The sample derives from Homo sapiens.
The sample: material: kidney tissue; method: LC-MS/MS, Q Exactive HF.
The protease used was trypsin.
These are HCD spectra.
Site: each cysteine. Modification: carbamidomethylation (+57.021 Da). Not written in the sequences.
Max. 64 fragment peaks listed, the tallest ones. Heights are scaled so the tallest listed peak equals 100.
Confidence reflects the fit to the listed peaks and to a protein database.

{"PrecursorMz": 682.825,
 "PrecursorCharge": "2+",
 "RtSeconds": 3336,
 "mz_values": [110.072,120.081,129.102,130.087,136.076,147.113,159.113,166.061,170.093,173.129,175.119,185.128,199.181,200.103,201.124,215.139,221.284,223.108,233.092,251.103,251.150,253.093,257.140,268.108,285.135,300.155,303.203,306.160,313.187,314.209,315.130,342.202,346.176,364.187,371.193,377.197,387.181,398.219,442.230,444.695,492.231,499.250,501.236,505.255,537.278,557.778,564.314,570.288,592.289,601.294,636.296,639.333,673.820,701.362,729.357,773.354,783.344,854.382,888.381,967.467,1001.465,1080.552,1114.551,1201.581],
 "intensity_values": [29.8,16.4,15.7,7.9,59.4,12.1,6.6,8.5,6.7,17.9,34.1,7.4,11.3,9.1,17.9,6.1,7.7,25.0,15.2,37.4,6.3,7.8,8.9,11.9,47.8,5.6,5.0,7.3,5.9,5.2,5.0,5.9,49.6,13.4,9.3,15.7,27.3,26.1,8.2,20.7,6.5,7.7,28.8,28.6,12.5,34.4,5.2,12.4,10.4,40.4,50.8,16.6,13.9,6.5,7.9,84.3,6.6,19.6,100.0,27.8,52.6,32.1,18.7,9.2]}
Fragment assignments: 175.12 y_1; 306.16 y_2; 377.20 y_3; 505.26 y_4; 636.30 y_5; 773.35 y_6; 387.18 y_6^2+; 888.38 y_7; 444.70 y_7^2+; 1001.47 y_8; 501.24 y_8^2+; 1114.55 y_9; 557.78 y_9^2+; 1201.58 y_10; 601.29 y_10^2+; 251.10 b_2; 364.19 b_3; 729.36 b_6; 492.23 y_8-H2O^2+; 233.09 b_2-H2O; 346.18 b_3-H2O; 223.11 a_2; 701.36 a_6; 673.82 precursor-H2O^2+; 173.13 int(SL-CO); 200.10 int(QA); 201.12 int(SL); 253.09 int(DH); 314.21 int(SLL); 342.20 int(LLD); 110.07 imm. H; 136.08 imm. Y
Interpretation: YSLLDHMQAMR (99%)
PTMs: none; Formula: C58H93N17O17S2; Monoisotopic mass: 1363.6377 Da; Share of listed intensity explained: 69%; Bond coverage: 10 of 10; Species: Homo sapiens; Order not fixed by the main ion series: none